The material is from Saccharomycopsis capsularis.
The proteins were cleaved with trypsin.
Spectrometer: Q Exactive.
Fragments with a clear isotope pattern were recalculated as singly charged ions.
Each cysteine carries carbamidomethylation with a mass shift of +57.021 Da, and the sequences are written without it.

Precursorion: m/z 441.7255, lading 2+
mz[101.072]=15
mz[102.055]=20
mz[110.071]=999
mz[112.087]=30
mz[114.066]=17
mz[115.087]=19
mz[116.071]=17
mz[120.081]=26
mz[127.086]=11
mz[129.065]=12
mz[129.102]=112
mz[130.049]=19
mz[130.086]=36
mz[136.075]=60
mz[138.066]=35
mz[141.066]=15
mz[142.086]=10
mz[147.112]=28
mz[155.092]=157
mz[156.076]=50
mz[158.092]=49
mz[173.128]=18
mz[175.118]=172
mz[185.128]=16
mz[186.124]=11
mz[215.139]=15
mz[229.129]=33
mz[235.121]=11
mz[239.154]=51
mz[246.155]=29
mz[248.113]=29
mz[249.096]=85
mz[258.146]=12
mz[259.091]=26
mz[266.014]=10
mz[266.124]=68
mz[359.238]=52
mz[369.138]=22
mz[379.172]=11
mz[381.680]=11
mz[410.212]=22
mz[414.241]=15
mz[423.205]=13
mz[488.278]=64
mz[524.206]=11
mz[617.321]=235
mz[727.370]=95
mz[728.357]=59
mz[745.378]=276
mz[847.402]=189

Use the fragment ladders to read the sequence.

Taking the precursor at m/z 441.7255 with its charge of 2+, we get a neutral mass of 881.436 Da.

y fragments, read from the C-terminus, starting with one water and one proton (19.018):
y1 175.118: +156.100 = R
y2 246.155: +71.037 = A
y3 359.238: +113.083 = L/I
y4 488.278: +129.040 = E
y5 617.321: +129.043 = E
y6 745.378: +128.057 = Q
Remaining mass between the last y ion and MH+: 137.07 = H

b series read N-terminus first; origin at a proton (1.007):
b2 266.124: +265.117 = a mass that would fit H + Q
b4 524.206: +258.082 = tentatively E + E
Last b ion to whole peptide (MH+, less water): 340.23 = a stretch that the mass alone does not identify

The peptide assignment is HQEEIAR, for which the calculated mass is 881.436 Da. These steps cannot tell L from I.

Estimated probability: 0.99
Peak labels: 101.072 is Q immonium, 102.055 is E immonium, 110.071 is H immonium, 112.087 is R-NH3 immonium, 158.092 is y(1)-NH3, 175.118 is y(1), 185.128 is IA internal, 229.129 is y(2)-NH3, 246.155 is y(2), 248.113 is b(2)-H2O, 249.096 is b(2)-NH3, 259.091 is EE internal, 266.124 is b(2), 359.238 is y(3), 488.278 is y(4), 524.206 is b(4), 617.321 is y(5), 727.370 is y(6)-H2O, 728.357 is y(6)-NH3, 745.378 is y(6)